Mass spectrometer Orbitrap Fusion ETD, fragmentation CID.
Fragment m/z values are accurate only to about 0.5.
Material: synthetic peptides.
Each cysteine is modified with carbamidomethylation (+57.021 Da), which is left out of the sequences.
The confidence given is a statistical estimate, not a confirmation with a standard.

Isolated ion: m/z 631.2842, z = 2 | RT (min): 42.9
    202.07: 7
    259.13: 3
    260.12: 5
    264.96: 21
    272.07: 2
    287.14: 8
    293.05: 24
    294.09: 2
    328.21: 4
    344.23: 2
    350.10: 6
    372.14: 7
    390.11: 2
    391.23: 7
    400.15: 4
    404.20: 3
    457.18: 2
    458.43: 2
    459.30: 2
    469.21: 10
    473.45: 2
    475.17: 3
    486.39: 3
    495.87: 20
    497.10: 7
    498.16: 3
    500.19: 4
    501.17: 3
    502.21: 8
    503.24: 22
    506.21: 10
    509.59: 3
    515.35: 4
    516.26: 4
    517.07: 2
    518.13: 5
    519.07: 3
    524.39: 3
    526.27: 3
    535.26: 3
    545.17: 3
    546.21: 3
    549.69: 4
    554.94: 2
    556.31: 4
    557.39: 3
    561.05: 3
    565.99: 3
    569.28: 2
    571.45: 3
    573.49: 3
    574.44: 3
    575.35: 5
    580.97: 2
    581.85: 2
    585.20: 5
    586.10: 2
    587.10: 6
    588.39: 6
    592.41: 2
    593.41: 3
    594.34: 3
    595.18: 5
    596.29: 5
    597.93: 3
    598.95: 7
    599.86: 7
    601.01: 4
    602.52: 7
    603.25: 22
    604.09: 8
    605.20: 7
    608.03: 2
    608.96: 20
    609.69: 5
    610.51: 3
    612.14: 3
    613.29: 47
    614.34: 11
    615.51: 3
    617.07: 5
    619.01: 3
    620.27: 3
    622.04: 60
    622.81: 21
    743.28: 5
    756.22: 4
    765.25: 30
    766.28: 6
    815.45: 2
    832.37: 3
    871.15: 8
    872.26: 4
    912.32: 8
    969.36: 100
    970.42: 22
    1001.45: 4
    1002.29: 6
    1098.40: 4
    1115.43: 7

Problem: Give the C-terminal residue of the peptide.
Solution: That is lysine (K).

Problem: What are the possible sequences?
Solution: YEGFCVDMLK (99%)

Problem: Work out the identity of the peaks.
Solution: y2 (260.12), a2 (264.96), b2 (293.05), b3 (350.10), y3 (391.23), a4 (469.21), y4 (506.21), prec-H2O++ (622.04), b6 (756.22), y6 (765.25), y6 isotope (766.28), b7 (871.15), b7 isotope (872.26), y7 (912.32), y8 (969.36), y8 isotope (970.42), b8 (1002.29), y9 (1098.40), b9 (1115.43)